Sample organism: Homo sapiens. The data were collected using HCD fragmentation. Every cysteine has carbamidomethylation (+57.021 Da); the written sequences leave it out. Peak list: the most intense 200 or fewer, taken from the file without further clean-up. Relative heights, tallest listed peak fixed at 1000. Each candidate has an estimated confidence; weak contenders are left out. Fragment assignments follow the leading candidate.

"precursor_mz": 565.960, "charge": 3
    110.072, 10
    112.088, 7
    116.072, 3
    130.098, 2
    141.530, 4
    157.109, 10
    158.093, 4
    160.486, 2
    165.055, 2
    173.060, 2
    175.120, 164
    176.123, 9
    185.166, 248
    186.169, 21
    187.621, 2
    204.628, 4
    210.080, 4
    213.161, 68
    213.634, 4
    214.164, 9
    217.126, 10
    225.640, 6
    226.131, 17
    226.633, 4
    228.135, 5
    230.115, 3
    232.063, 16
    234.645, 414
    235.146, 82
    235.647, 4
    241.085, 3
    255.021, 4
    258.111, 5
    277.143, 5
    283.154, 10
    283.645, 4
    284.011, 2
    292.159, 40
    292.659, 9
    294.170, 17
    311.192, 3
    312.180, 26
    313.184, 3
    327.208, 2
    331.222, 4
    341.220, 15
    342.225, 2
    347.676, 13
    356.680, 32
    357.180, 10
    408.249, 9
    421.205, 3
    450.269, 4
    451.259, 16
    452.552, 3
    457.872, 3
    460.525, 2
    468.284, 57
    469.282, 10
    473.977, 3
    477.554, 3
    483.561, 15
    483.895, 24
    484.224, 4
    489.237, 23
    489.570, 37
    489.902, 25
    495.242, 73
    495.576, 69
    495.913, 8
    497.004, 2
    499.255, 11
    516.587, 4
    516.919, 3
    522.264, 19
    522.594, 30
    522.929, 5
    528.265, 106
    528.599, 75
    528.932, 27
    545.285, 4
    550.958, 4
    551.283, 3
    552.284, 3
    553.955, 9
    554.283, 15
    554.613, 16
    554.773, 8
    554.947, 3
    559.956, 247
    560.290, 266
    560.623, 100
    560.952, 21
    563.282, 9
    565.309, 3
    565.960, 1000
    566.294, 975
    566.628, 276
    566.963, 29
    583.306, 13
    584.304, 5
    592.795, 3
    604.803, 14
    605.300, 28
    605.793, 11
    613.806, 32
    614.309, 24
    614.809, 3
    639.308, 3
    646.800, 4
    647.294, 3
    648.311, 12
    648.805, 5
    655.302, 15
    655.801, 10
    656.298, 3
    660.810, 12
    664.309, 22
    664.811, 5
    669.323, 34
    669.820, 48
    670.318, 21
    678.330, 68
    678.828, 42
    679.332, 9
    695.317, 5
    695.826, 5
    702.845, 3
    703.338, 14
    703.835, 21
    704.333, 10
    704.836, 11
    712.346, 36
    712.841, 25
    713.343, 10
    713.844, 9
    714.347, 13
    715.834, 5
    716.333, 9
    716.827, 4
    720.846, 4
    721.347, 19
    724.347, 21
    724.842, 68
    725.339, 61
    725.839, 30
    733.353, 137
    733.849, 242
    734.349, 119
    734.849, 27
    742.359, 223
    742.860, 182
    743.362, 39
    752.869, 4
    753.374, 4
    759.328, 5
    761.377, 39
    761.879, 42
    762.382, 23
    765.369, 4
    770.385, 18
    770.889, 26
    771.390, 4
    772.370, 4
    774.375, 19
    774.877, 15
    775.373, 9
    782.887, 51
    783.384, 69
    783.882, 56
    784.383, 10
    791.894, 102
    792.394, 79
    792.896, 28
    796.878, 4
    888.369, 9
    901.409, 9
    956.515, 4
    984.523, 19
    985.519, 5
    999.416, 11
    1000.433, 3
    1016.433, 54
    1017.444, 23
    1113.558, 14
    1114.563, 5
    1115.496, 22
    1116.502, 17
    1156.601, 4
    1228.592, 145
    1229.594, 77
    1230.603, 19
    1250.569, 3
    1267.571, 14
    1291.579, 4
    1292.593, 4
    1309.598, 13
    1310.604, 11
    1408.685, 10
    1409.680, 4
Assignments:
175.120 y1+ +R
331.222 y2+ +R
468.284 y3+ +H
234.645 y3++
583.306 y4+ +D
292.159 y4++
712.346 y5+ +E
356.680 y5++
421.205 y6++ +E
499.255 y7++ +R
563.282 y8++ +Q
613.806 y9++ +T
678.330 y10++ +E
452.552 y10+++
742.359 y11++ +Q
495.242 y11+++
791.894 y12++ +V
528.265 y12+++
213.161 b2+ +IV
341.220 b3+ +Q
984.523 b8+
1113.558 b9+ +E
1228.592 b10+ +D
761.377 b12++ +HR
157.109 y1-H2O+
158.093 y1-NH3+
450.269 y3-H2O+
451.259 y3-NH3+
226.131 y3-NH3++
283.154 y4-H2O++
283.645 y4-NH3++
347.676 y5-H2O++
554.773 y8-NH3++
604.803 y9-H2O++
605.300 y9-NH3++
669.323 y10-H2O++
669.820 y10-NH3++
733.353 y11-H2O++
733.849 y11-NH3++
782.887 y12-H2O++
783.384 y12-NH3++
554.283 b5-NH3+
605.793 b10-H2O++
752.869 b12-NH3++
185.166 a2+
559.956 precursor-H2O+++
565.960 precursor+++
228.135 int VQ
230.115 int TQ
258.111 int QE
294.170 int HR
357.180 int VQE
110.072 H immonium
112.088 R-NH3 immonium
176.123 y1+ isotope
186.169 a2+ isotope
214.164 b2+ isotope
226.633 y3-NH3++ isotope
235.146 y3++ isotope
235.647 y3++ 2nd isotope
292.659 y4++ isotope
342.225 b3+ isotope
469.282 y3+ isotope
495.576 y11+++ isotope
495.913 y11+++ 2nd isotope
528.599 y12+++ isotope
528.932 y12+++ 2nd isotope
560.290 precursor-H2O+++ isotope
560.623 precursor-H2O+++ 2nd isotope
560.952 precursor-H2O+++ 3rd isotope
566.294 precursor+++ isotope
566.628 precursor+++ 2nd isotope
566.963 precursor+++ 3rd isotope
584.304 y4+ isotope
614.309 y9++ isotope
614.809 y9++ 2nd isotope
670.318 y10-NH3++ isotope
678.828 y10++ isotope
679.332 y10++ 2nd isotope
713.343 y5+ isotope
734.349 y11-NH3++ isotope
734.849 y11-NH3++ 2nd isotope
742.860 y11++ isotope
743.362 y11++ 2nd isotope
753.374 b12-NH3++ isotope
761.879 b12++ isotope
762.382 b12++ 2nd isotope
783.882 y12-NH3++ isotope
784.383 y12-NH3++ 2nd isotope
792.394 y12++ isotope
792.896 y12++ 2nd isotope
985.519 b8+ isotope
1114.563 b9+ isotope
1229.594 b10+ isotope
1230.603 b10+ 2nd isotope
Proposed peptide: IVQETQREEDHRR
Confidence: 99%
Modifications: none | Molecular formula: C68H114N26O25